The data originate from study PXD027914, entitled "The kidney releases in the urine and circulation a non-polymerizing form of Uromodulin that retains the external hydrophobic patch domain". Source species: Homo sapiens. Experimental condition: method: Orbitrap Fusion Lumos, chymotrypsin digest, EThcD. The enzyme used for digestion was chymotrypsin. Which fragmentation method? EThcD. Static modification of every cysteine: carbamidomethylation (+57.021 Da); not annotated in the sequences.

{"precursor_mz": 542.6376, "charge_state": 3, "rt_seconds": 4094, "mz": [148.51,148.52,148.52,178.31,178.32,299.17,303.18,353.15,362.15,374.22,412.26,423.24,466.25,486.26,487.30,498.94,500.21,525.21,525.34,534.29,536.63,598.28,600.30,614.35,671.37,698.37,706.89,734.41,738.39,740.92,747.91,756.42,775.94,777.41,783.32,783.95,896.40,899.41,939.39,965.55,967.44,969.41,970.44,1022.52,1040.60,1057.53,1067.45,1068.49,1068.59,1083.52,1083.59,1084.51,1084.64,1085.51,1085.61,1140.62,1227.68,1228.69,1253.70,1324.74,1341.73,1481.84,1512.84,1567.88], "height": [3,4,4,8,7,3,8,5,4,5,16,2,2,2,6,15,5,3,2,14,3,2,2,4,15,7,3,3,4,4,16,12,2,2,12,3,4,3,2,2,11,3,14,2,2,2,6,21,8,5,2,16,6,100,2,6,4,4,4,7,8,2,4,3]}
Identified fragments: c2 303.18 | c3 374.22 | c4 487.30 | precursor-H2O+++ 536.63 | c10++ 614.35 | c11++ 671.37 | b12++ 698.37 | c12++ 706.89 | z13++ 740.92 | b13++ 747.91 | c13++ 756.42 | z10 1140.62 | c10 1227.68 | c10 isotope 1228.69 | z11 1253.70 | z12 1324.74 | c11 1341.73 | z13+H 1481.84
Candidate peptides:
1) ERALRDLEVQNAVL [confident]
PTMs: none | Explained intensity: 25% | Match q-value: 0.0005 | From protein: Protein ABHD14A (ABHD14A, Q9BUJ0) | Species: Homo sapiens